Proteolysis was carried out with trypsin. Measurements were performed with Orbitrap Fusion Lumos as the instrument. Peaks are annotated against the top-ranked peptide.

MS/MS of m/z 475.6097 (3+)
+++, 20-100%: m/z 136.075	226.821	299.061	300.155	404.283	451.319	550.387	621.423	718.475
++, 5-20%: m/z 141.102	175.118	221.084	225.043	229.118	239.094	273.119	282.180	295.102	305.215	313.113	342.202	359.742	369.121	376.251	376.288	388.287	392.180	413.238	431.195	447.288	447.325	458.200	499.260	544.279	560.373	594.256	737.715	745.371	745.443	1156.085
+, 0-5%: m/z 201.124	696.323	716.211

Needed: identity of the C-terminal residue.
K, lysine.

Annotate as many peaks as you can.
y1+ +K[TMTpro] 451.32
y2+ +V 550.39
y3+ +A 621.42
y4+ +P 718.48
y4++ 359.74
b2+ +ID 229.12
b3+ +L 342.20
b4+ +A 413.24
b5+ +M 544.28
a2+ 201.12
int. DLA 300.16
int. DLAM 431.20
Y immonium 136.08
tag ion 305.22

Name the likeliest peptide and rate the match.
* IDLAMYPAVK[TMTpro] (99%)

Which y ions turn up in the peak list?
y1, y2, y3 and y4.